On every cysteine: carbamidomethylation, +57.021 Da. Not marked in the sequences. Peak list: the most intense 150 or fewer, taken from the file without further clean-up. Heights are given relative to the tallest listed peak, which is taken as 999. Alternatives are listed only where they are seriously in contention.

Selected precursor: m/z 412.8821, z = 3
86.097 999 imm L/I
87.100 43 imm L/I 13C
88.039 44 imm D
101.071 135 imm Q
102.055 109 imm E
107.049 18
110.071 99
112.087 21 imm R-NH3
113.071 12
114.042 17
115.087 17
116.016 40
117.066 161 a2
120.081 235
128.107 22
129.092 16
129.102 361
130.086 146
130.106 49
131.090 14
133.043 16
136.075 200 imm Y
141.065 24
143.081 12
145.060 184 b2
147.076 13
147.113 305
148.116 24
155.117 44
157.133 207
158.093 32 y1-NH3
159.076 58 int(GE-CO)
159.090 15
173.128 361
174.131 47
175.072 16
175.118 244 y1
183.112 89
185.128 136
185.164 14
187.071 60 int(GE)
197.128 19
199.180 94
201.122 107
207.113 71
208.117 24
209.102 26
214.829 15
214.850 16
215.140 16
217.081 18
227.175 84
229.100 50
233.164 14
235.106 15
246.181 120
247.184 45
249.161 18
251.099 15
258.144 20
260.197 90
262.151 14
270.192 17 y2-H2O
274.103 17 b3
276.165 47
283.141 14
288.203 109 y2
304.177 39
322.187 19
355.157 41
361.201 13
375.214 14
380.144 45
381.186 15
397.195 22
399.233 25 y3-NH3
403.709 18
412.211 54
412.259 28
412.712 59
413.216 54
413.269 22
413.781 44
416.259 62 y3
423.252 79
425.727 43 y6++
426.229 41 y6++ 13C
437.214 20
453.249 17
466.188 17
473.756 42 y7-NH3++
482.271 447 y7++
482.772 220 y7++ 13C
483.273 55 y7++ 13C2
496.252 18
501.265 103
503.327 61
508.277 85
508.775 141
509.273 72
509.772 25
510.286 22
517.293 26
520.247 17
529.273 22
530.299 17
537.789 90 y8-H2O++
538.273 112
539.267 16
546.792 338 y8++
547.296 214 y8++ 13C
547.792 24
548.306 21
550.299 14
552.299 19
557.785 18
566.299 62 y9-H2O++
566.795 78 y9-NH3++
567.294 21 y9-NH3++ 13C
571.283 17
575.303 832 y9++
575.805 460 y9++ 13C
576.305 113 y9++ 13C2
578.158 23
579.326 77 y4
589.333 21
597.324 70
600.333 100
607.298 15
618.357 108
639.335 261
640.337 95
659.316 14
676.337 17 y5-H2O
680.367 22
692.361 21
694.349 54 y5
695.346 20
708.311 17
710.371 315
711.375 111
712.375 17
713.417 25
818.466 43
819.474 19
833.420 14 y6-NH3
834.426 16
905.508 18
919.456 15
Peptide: SGELRDYQIR, confident
Modifications: none
Calculated monoisotopic mass: 1235.6258 Da
Error: -1.1 ppm
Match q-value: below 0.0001
From protein: Chromatin-remodeling complex ATPase chain Iswi (A0A7M7T655)
Location: 143-152
Organism: Nasonia vitripennis
Order not fixed by the main ion series: none
Probable second peptide in the scan: TVQSSIDSLRK, charge 3, m/z 411.90; its peaks: y1 147.113, b2 201.122, y4 503.327, y5 618.357, y7 818.466, y8 905.508

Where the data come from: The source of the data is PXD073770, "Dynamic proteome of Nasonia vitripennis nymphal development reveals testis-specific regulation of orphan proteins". The sample was prepared from Nasonia vitripennis. Cleaved with trypsin. Data were collected on Q Exactive HF.